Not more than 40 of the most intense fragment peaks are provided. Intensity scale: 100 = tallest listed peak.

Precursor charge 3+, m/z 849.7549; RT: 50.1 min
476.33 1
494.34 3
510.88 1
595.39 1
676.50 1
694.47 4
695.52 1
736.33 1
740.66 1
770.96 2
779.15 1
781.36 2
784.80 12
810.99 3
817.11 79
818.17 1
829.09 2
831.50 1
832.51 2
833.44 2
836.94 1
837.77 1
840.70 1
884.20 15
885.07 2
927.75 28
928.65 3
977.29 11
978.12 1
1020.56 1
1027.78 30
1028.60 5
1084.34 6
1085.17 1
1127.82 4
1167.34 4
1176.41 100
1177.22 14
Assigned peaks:
884.20 → y15 2+
927.75 → y16 2+ +S
977.29 → y17 2+ +V
1027.78 → y18 2+ +T
1084.34 → y19 2+ +I
1127.82 → y20 2+ +S
1176.41 → y21 2+ +P
784.80 → y21 3+
817.11 → y22 3+ +P
494.34 → b5
694.47 → b7 +TV
781.36 → b8 +S
1167.34 → y21-H2O 2+
695.52 → b7 iso1
Sequence: VPPSITVSPEGGYQDIETTNMRR (confidence 90%)
PTMs: none
Molecular formula: C108H175N31O38S
Precursor mass error: -0.2 ppm
Cleavages seen: 8 of 22
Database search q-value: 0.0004
Neutral mass: 2546.243 Da

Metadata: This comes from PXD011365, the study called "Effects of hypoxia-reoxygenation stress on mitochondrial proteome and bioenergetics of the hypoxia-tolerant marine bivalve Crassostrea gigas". The sample originates from Magallana gigas. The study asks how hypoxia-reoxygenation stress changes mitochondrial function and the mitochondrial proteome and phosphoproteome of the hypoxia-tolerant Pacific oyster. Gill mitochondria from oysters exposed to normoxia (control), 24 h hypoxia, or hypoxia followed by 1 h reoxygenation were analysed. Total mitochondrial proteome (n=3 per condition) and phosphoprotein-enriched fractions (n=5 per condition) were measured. Recorded for this sample: material: gill mitochondria. Digestion of the proteins employed trypsin. Ions fragmented via CID. Expect fragment mass errors of up to 0.5 m/z.